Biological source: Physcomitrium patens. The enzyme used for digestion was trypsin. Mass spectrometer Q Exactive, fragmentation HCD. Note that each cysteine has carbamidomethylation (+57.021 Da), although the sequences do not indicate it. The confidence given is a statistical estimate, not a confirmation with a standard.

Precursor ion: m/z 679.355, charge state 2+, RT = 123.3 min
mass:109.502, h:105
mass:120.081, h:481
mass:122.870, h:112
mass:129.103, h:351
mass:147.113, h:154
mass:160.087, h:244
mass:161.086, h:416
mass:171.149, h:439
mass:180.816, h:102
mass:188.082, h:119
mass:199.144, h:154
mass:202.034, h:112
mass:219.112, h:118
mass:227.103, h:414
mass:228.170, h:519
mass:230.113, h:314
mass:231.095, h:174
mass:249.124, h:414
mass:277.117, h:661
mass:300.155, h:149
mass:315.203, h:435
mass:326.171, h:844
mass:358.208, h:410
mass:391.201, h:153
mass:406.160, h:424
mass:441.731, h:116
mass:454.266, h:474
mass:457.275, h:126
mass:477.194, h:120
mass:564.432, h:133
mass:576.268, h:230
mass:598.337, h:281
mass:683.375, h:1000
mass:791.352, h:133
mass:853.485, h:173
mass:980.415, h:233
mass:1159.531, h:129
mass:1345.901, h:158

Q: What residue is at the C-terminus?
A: Asparagine, symbol N.

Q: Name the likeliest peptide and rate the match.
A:
- FEEVAVPEVKPN (confidence 99%)

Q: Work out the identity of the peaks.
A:
- y6, 683.375
- int. VPE, 326.171
- b2, 277.117
- immonium F, 120.081
- int. PEVK, 454.266
- b3, 406.160
- a2, 249.124
- y3, 358.208
- y2, 230.113
- b5, 576.268
- y8, 853.485
- int. EVA, 300.155
- y4, 457.275

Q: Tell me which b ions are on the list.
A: b2, b3 and b5.

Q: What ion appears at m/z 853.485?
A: m/z 853.485: y8, the last 8 residues (AVPEVKPN), charge 1+.

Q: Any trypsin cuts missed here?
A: No.

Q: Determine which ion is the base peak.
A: The ion observed at m/z 683.375 is y6. It represents the last 6 residues (PEVKPN), charge 1+.